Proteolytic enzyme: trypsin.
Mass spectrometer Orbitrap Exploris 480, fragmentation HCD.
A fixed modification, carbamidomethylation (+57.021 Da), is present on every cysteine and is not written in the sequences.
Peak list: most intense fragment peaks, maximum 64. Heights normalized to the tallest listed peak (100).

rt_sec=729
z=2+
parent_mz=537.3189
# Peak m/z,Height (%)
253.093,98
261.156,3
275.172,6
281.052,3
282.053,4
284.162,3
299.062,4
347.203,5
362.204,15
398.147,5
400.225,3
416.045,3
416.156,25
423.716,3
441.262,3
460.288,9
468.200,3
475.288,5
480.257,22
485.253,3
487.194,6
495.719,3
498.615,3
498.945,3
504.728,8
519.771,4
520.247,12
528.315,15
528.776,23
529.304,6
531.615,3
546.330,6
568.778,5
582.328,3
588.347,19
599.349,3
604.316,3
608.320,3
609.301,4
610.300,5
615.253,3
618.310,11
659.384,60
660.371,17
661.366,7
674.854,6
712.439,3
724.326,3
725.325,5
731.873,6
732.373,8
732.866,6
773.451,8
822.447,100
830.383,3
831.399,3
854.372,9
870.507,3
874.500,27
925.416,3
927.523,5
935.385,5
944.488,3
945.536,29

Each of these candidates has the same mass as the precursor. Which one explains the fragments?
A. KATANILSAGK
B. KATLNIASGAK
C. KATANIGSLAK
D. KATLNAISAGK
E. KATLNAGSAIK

The answer is D.

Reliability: 0.99
Marked peaks:
275.172  y(3)
284.162  b(3)-NH3
362.204  y(4)
475.288  y(5)
528.315  b(5)
529.304  y(6)-NH3
546.330  y(6)
582.328  b(6)-NH3
599.349  b(6)
660.371  y(7)
712.439  b(7)
773.451  y(8)
870.507  b(9)
874.500  y(9)
927.523  b(10)
945.536  y(10)
Probably co-isolated: DHYAQLATR, 2+, precursor 537.77. Ions: b(2) 253.093, y(3) 347.203, b(3) 416.156, y(4) 460.288, b(4) 487.194, y(5) 588.347, b(5) 615.253, y(6) 659.384, y(7) 822.447